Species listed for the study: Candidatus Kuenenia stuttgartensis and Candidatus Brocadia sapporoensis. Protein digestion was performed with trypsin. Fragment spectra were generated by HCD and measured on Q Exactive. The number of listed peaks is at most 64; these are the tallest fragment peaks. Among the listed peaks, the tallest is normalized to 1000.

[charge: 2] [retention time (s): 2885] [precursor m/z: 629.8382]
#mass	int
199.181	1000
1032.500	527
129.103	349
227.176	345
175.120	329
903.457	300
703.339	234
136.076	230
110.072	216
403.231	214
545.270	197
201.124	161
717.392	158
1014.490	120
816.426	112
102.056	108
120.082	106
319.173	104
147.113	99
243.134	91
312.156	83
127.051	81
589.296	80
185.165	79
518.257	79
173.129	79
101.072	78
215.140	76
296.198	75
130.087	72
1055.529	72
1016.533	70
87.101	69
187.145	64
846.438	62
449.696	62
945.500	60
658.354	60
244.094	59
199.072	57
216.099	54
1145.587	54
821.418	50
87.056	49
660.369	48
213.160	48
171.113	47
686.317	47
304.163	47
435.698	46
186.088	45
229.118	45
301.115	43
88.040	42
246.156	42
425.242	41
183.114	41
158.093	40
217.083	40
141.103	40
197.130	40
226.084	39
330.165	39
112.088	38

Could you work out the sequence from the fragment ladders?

The 2+ precursor ion, m/z 629.8382, has neutral mass 1257.662 Da.

Start at 19.018 (water plus a proton) and follow the y series from the C-terminus:
y1 175.120: +156.102 = R
y2 304.163: +129.043 = E
y3 403.231: +99.068 = V
y4 518.257: +115.026 = D
y5 589.296: +71.039 = A
y6 703.339: +114.043 = N
y7 816.426: +113.087 = L/I
y8 903.457: +87.031 = S
y9 1032.500: +129.043 = E
y10 1145.587: +113.087 = L/I
From the last y ion up to MH+: 113.08 = L/I

The peptide comes out as IIESLNADVER, calculated mass 1257.656 Da. The masses do not tell L from I, so that choice is not read from the ladders.

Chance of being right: 99%
Peak labels:
- 87.056: Imm-N
- 88.040: Imm-D
- 102.056: Imm-E
- 112.088: Imm-R-NH3
- 158.093: y1-NH3
- 173.129: internal SL-CO
- 175.120: y1
- 183.114: internal SL-H2O
- 186.088: internal NA
- 199.072: internal ES-H2O
- 199.181: a2
- 201.124: internal SL
- 215.140: internal IE-CO
- 217.083: internal ES
- 227.176: b2
- 229.118: internal VE
- 243.134: internal IE
- 301.115: internal NAD
- 304.163: y2
- 312.156: internal IES-H2O
- 330.165: internal IES
- 403.231: y3
- 425.242: b4-H2O
- 518.257: y4
- 589.296: y5
- 686.317: y6-NH3
- 703.339: y6
- 816.426: y7
- 903.457: y8
- 1014.490: y9-H2O
- 1032.500: y9
- 1145.587: y10